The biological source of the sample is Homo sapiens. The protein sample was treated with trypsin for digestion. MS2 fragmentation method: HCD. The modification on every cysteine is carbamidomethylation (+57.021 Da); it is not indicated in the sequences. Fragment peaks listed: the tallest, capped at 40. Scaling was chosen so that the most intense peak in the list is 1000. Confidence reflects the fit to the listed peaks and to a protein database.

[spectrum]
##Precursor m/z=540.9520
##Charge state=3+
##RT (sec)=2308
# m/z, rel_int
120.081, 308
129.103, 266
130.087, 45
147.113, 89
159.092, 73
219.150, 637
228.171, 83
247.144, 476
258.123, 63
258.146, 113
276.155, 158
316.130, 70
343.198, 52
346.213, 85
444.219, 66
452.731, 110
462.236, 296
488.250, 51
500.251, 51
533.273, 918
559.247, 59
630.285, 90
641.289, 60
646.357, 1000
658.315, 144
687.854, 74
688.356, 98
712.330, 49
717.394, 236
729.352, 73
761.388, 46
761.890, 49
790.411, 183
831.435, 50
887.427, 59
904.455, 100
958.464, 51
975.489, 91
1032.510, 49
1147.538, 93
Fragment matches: y_1+ 147.113 | y_2+ 276.155 | y_3+ 462.236 | y_4+ 533.273 | y_5+ 646.357 | y_6+ 717.394 | y_7+ 831.435 | y_9+ 1032.510 | y_10+ 1147.538 | y_12++ 687.854 | y_13++ 761.388 | b_2+ 247.144 | b_3+ 346.213 | b_7+ 790.411 | b_8+ 904.455 | b_8++ 452.731 | b_9+ 975.489 | b_9++ 488.250 | y_1-H2O+ 129.103 | y_1-NH3+ 130.087 | y_2-H2O+ 258.146 | b_8-NH3+ 887.427 | b_9-NH3+ 958.464 | b_13-NH3++ 729.352 | a_2+ 219.150 | internal VK 228.171 | internal AW 258.123 | internal WE 316.130 | internal VKN[Deamidated] 343.198 | internal LAWE 500.251 | imm F 120.081 | imm W 159.092 | y_12++ isotope 688.356 | y_13++ isotope 761.890
Peptide matches:
  VFVKN[Deamidated]SNNALAWEK (90%)
  VFVKNSN[Deamidated]NALAWEK (5%)
Elemental formula: C74H113N19O22
Monoisotopic mass: 1619.8308 Da
Protein match: Epidermal growth factor-like protein 6 (EGFL6, Q8IUX8)
Protein's organism: Homo sapiens
Stretches of unproven order: S6-N7